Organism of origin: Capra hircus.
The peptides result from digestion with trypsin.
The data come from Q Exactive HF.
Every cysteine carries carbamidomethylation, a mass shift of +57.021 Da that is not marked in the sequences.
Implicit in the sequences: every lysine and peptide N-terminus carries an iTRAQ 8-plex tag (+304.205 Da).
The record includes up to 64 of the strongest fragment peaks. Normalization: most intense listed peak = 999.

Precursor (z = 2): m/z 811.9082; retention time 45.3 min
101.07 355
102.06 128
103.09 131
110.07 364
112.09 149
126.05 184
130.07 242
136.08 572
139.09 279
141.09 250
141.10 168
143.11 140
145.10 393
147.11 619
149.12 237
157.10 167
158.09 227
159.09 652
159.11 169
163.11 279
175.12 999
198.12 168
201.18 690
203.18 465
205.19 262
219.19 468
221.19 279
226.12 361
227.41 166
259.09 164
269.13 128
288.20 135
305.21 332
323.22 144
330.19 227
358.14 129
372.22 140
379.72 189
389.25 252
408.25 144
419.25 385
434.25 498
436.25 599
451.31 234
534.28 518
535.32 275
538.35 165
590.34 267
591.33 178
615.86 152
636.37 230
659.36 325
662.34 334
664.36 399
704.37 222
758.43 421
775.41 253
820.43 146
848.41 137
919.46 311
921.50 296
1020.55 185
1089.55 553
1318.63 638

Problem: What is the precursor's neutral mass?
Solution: 1621.802 Da; that is (m/z − 1.00728) times 2.

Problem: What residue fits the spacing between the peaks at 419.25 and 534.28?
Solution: The step is 115.03; aspartate (D) has residue mass 115.03 and matches it.

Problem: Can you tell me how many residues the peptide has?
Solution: Its length is 10 residues.

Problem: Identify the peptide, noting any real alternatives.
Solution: NDQWAWETLR
Probability correct: 99%
Alternative assignments: none close

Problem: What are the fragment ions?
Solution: 101.07 is Q immonium; 102.06 is E immonium; 112.09 is R-NH3 immonium; 158.09 is y1-NH3; 159.09 is W immonium; 175.12 is y1; 288.20 is y2; 372.22 is y3-NH3; 389.25 is y3; 419.25 is b1; 534.28 is b2; 662.34 is b3; 704.37 is y5; 775.41 is y6; 848.41 is b4; 919.46 is b5; 1089.55 is y8

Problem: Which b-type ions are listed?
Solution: b1, b2, b3, b4 and b5.

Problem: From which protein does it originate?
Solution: Rho-associated protein kinase (ROCK1, A0A452EUH9), residues 340 to 349 (not unique: other genes encoding it, 7).

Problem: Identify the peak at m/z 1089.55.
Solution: The peak at m/z 1089.55 belongs to y8, i.e. the last 8 residues (QWAWETLR), charge 1+.